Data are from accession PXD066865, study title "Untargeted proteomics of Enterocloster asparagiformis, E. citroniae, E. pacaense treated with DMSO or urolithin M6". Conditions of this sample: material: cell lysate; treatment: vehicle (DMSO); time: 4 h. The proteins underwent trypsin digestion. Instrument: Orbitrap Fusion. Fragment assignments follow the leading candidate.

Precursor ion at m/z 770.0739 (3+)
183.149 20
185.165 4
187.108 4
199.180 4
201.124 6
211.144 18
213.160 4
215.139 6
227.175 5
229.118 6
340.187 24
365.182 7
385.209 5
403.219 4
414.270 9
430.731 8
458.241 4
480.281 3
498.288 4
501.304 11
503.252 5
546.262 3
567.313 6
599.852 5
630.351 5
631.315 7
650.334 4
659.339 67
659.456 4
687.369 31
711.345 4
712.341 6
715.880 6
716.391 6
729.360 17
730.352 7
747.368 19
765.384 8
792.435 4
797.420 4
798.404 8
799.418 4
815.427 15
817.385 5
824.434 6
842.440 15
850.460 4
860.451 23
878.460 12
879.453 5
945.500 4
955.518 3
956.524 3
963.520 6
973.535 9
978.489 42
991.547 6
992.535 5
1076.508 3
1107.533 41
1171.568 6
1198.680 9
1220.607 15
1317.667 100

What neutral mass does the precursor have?
Mass (neutral) 2307.200 Da, computed as (m/z − 1.00728) × 3.

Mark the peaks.
414.270 -> y4 | 501.304 -> y5 | 630.351 -> y6 | 687.369 -> y7 | 815.427 -> y8 | 978.489 -> y9 | 1107.533 -> y10 | 1220.607 -> y11 | 1317.667 -> y12 | 659.339 -> y12++ | 715.880 -> y13++ | 973.535 -> y18++ | 765.384 -> b7 | 878.460 -> b8 | 991.547 -> b9 | 797.420 -> y8-H2O | 798.404 -> y8-NH3 | 650.334 -> y12-H2O++ | 458.241 -> b4-H2O | 546.262 -> b5-NH3 | 747.368 -> b7-H2O | 860.451 -> b8-H2O | 183.149 -> int(IP-CO) | 199.180 -> int(LI-CO) | 201.124 -> int(SI) | 211.144 -> int(IP) | 215.139 -> int(TL) | 227.175 -> int(LI) | 340.187 -> int(PLE) | 403.219 -> int(ISTT) | 503.252 -> int(PLEY)

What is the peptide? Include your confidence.
QFSISTTLIPLEYQGESGPIK
Match probability: 0.99

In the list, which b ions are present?
b7, b8 and b9.